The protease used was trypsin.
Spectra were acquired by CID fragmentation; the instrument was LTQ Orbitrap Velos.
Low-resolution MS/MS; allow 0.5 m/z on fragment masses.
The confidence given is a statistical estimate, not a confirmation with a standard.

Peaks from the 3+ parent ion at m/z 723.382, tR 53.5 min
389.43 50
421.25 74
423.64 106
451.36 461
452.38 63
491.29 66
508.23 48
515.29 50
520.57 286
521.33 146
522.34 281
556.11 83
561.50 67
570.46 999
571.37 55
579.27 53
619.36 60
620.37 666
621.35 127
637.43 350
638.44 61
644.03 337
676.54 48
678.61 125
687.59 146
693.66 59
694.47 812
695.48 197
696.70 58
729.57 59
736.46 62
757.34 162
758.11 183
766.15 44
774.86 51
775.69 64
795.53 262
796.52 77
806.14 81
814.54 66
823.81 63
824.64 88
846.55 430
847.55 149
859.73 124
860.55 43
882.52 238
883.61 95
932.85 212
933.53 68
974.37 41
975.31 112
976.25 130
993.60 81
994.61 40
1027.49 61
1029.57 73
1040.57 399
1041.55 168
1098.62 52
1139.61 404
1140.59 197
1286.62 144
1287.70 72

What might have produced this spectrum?
[iTRAQ8plex]-GEEPPPEVFSTGDAK[iTRAQ8plex], near certain

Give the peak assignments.
* 570.46 = b(8)++
* 694.47 = y(4)+
* 620.37 = b(3)+
* 451.36 = y(1)+
* 1139.61 = b(8)+
* 1040.57 = b(7)+
* 637.43 = y(3)+
* 644.03 = b(9)++
* 522.34 = y(2)+
* 795.53 = y(5)+
* 882.52 = y(6)+
* 1140.59 = b(8)+ isotope
* 695.48 = y(4)+ isotope
* 1041.55 = b(7)+ isotope
* 757.34 = b(12)-H2O++
* 687.59 = b(10)++
* 1286.62 = b(9)+
* 621.35 = b(3)+ isotope
* 859.73 = b(14)++
* 883.61 = y(6)+ isotope
* 1029.57 = y(7)+
* 1287.70 = b(9)+ isotope
* 561.50 = b(8)-H2O++
* 814.54 = b(5)+
* 491.29 = b(2)+
* 452.38 = y(1)+ isotope
* 638.44 = y(3)+ isotope
* 619.36 = y(3)-H2O+
* 774.86 = y(12)++
* 515.29 = y(7)++